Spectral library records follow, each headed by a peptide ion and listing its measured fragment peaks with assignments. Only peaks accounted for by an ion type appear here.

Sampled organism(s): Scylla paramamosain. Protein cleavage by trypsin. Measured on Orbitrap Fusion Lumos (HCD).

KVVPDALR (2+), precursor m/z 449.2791
112.087 : 14 <imm(R-NH3)>
158.092 : 23 <y1-NH3>
175.119 : 100 <y1>
211.144 : 13 <b2-NH3>
228.171 : 9 <b2>
271.176 : 8 <y2-NH3>
284.124 : 23 <internal PDA>
286.164 : 11 <y5^2+>
288.203 : 10 <y2>
309.229 : 10 <b3-H2O>
359.240 : 64 <y3>
474.267 : 24 <y4>
554.292 : 13 <y5-NH3>
571.319 : 85 <y5>
670.388 : 55 <y6>
769.455 : 32 <y7>
ID confidence: 0.99

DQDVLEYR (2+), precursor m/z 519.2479
102.055 : 10 <imm(E)>
112.087 : 10 <imm(R-NH3)>
136.076 : 100 <imm(Y)>
158.092 : 23 <y1-NH3>
175.119 : 66 <y1>
227.066 : 11 <b2-NH3>
244.093 : 21 <b2>
321.156 : 14 <y2-NH3>
338.182 : 52 <y2>
342.093 : 10 <b3-NH3>
359.119 : 17 <b3>
467.224 : 14 <y3>
580.308 : 28 <y4>
679.376 : 22 <y5>
794.404 : 40 <y6>
ID confidence: 0.99

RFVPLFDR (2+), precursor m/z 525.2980
112.087 : 18 <imm(R-NH3)>
120.081 : 44 <imm(F)>
157.108 : 13 <y1-H2O>
158.092 : 13 <y1-NH3>
175.119 : 100 <y1>
183.149 : 10 <internal PL-CO>
197.128 : 7 <internal VP>
211.144 : 14 <internal PL>
273.119 : 13 <y2-NH3>
287.150 : 18 <b2-NH3>
304.177 : 6 <b2>
375.251 : 15 <a3>
386.218 : 8 <b3-NH3>
403.245 : 27 <b3>
420.188 : 10 <y3-NH3>
473.239 : 11 <internal PLFD>
516.289 : 8 <p-H2O^2+>
516.784 : 53 <p-NH3^2+>
585.387 : 23 <a5>
596.357 : 9 <b5-NH3>
613.381 : 29 <b5>
630.324 : 11 <y5-NH3>
647.350 : 47 <y5>
732.454 : 14 <a6>
746.419 : 23 <y6>
760.450 : 11 <b6>
858.451 : 13 <b7-NH3>
875.477 : 43 <b7>
893.488 : 39 <y7>
ID confidence: 0.99